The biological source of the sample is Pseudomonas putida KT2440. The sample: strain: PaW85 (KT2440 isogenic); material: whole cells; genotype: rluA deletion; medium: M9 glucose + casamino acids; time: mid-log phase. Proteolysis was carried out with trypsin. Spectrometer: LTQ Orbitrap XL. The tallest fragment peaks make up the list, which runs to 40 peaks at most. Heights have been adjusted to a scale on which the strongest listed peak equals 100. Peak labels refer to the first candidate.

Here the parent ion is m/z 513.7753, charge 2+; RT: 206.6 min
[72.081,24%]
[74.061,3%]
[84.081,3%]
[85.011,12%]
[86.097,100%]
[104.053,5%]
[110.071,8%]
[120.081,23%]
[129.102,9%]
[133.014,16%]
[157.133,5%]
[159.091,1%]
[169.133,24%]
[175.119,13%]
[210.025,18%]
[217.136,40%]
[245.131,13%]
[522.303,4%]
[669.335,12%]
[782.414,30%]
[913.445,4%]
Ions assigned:
86.097	immonium L/I
217.136	a2
782.414	y6
120.081	immonium F
245.131	b2
175.119	y1
669.335	y5
104.053	immonium M
913.445	y7
Putative IDs:
- IMLAEFFR: confident
Calculated monoisotopic mass: 1025.5368 Da | Mass error: -0.8 ppm | Matched intensity: 65% | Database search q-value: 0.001 | From protein: NADH-quinone oxidoreductase subunit C/D (nuoC, Q88FH5) | Position in protein: 302-309 | Protein's organism: Pseudomonas putida | Observed mass: 1025.536 Da